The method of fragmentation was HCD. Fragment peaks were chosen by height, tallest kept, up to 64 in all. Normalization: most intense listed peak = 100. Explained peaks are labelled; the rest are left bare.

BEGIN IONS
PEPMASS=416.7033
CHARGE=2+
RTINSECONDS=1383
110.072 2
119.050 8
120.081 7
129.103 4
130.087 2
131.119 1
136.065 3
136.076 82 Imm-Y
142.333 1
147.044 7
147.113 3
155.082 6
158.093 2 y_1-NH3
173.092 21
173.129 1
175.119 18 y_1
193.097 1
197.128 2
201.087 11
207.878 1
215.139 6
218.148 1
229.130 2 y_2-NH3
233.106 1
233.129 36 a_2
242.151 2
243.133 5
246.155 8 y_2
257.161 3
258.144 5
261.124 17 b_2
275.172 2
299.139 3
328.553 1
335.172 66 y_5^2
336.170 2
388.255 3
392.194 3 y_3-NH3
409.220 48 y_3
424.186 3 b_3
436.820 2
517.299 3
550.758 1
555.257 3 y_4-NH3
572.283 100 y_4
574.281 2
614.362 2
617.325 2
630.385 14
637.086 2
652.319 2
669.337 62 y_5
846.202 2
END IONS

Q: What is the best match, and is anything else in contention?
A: YPYYAR
Estimated confidence: 0.99
Next best: none

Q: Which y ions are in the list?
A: y1, y2, y3, y4 and y5.

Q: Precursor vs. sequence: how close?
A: The calculated m/z equals 416.7030; accordingly, the error equals +0.6 ppm.

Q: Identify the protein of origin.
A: EGF-like repeat and discoidin I-like domain-containing protein 3 (EDIL3, O43854), residues 190 to 195.